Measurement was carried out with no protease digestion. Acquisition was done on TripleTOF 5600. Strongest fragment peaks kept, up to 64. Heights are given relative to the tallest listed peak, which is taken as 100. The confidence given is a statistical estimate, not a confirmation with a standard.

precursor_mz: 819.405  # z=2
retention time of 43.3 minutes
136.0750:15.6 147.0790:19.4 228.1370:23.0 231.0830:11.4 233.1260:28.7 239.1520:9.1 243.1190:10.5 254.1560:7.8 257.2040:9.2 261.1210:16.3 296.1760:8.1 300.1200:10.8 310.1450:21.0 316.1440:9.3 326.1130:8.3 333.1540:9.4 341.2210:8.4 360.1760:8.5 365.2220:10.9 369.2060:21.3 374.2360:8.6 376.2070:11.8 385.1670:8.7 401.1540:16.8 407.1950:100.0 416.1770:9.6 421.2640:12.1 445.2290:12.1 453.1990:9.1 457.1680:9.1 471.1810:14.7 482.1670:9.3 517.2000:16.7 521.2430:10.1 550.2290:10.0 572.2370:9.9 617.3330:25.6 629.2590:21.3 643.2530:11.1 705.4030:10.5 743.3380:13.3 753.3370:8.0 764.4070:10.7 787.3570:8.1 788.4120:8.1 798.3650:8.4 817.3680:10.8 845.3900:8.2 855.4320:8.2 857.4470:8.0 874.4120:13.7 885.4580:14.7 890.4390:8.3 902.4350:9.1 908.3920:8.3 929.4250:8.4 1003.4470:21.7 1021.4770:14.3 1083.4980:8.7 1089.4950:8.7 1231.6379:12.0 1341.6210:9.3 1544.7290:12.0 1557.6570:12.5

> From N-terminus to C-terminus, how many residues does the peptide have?
14 residues long.

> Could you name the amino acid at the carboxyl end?
The residue is glutamine (Q).

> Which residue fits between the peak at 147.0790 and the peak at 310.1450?
The spacing of 163.0660 matches tyrosine (Y), whose residue mass is 163.0633.

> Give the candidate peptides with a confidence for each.
INIMSAEDFPLPYQ, 99%

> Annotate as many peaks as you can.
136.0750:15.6[immonium Y] 147.0790:19.4[y(1)+] 228.1370:23.0[b(2)+] 231.0830:11.4[none] 233.1260:28.7[none] 239.1520:9.1[none] 243.1190:10.5[none] 254.1560:7.8[none] 257.2040:9.2[none] 261.1210:16.3[none] 296.1760:8.1[none] 300.1200:10.8[none] 310.1450:21.0[y(2)+] 316.1440:9.3[none] 326.1130:8.3[none] 333.1540:9.4[none] 341.2210:8.4[b(3)+] 360.1760:8.5[none] 365.2220:10.9[none] 369.2060:21.3[none] 374.2360:8.6[none] 376.2070:11.8[none] 385.1670:8.7[none] 401.1540:16.8[none] 407.1950:100.0[y(3)+] 416.1770:9.6[none] 421.2640:12.1[none] 445.2290:12.1[none] 453.1990:9.1[none] 457.1680:9.1[none] 471.1810:14.7[none] 482.1670:9.3[none] 517.2000:16.7[none] 521.2430:10.1[none] 550.2290:10.0[none] 572.2370:9.9[none] 617.3330:25.6[y(5)+] 629.2590:21.3[none] 643.2530:11.1[none] 705.4030:10.5[none] 743.3380:13.3[none] 753.3370:8.0[none] 764.4070:10.7[y(6)+] 787.3570:8.1[none] 788.4120:8.1[none] 798.3650:8.4[none] 817.3680:10.8[none] 845.3900:8.2[none] 855.4320:8.2[none] 857.4470:8.0[none] 874.4120:13.7[b(8)+] 885.4580:14.7[none] 890.4390:8.3[none] 902.4350:9.1[none] 908.3920:8.3[none] 929.4250:8.4[none] 1003.4470:21.7[b(9)-H2O+] 1021.4770:14.3[b(9)+] 1083.4980:8.7[none] 1089.4950:8.7[none] 1231.6379:12.0[b(11)+] 1341.6210:9.3[none] 1544.7290:12.0[none] 1557.6570:12.5[none]

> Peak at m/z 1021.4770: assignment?
The peak at m/z 1021.4770 is b(9)+: the first 9 residues (INIMSAEDF), charge 1+.

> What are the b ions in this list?
b2, b3, b8, b9 and b11.

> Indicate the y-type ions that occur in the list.
y1, y2, y3, y5 and y6.